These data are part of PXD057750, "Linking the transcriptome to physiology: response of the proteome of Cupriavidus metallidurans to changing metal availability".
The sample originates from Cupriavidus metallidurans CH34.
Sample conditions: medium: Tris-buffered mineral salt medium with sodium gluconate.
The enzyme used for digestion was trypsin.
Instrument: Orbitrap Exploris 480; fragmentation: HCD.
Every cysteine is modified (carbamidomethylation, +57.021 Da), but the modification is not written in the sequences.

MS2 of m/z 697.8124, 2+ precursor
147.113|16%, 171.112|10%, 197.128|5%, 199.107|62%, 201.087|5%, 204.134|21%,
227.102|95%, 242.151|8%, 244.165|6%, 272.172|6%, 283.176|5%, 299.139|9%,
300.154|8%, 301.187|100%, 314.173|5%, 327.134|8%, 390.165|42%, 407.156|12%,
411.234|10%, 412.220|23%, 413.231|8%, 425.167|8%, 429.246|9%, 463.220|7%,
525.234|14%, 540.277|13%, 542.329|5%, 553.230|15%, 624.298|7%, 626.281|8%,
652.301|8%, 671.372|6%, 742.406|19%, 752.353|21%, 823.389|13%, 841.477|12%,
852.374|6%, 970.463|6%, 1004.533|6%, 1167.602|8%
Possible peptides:
  [Gln->pyro-Glu]-QDPTFAPDHMPR - 90%
Protein's organism: Cupriavidus metallidurans
Measured neutral mass: 1393.610 Da
Order taken from the database: Q1-T4, P7-D8, H9-M10, P11-R12
Peaks accounted for: y6 (752.353), b10-18^2 (553.230), y7 (823.389), y4 (540.277), b4-18 (407.156), b4 (425.167), y8 (970.463), y2 (272.172)